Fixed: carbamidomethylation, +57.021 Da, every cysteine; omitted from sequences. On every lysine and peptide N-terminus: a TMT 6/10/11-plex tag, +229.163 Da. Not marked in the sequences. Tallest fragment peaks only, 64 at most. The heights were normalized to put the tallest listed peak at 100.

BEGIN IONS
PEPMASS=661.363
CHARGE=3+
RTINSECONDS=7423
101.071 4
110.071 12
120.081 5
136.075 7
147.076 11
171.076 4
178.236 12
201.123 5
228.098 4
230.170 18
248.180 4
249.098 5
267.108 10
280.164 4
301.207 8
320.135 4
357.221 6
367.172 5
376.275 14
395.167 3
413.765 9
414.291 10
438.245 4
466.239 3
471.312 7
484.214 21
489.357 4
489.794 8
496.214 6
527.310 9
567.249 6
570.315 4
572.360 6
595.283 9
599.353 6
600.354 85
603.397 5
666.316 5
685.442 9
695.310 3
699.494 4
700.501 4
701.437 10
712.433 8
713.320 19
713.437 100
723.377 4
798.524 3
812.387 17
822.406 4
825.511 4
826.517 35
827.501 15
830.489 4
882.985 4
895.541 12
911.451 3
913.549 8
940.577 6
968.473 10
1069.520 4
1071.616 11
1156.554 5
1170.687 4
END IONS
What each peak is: imm. Q (101.071); imm. H (110.071); y1 (147.076); internal LS (201.123); tag ion (230.170); internal HE-H2O (249.098); internal HE (267.108); b1 (301.207); internal TQH (367.172); internal QHE (395.167); b2 (414.291); internal VTQH (466.239); b3 (471.312); y4 (484.214); internal TQHE (496.214); a4 (572.360); b4 (600.354); a5 (685.442); y6-H2O (695.310); y6 (713.320); b5 (713.437); a6 (798.524); y7 (812.387); b6 (826.517); b15^2+ (882.985); b7-H2O (895.541); y8 (911.451); b7 (913.549); y9 (968.473); y10 (1069.520); b9 (1071.616); y11 (1156.554); b10 (1170.687)
Putative peptide: AIGELLSTGVVTQHEAQ
Conf.: firm, 99%
PTMs: only the fixed ones
Formula: C83[13C]4H145N22[15N]O29
Theoretical neutral mass: 1981.0683 Da
Intensity explained: 71%
Bond coverage: 14 of 16
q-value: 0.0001
Species: Felis catus
Observed mass: 1981.067 Da
Residues the ladder does not order: T12-Q13, H14-E15

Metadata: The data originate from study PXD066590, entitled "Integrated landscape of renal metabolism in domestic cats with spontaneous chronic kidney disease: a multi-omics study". Origin (species): Felis catus. The sample: material: kidney medulla. Proteins were cut into peptides with trypsin. Acquisition instrument: Orbitrap Fusion Lumos.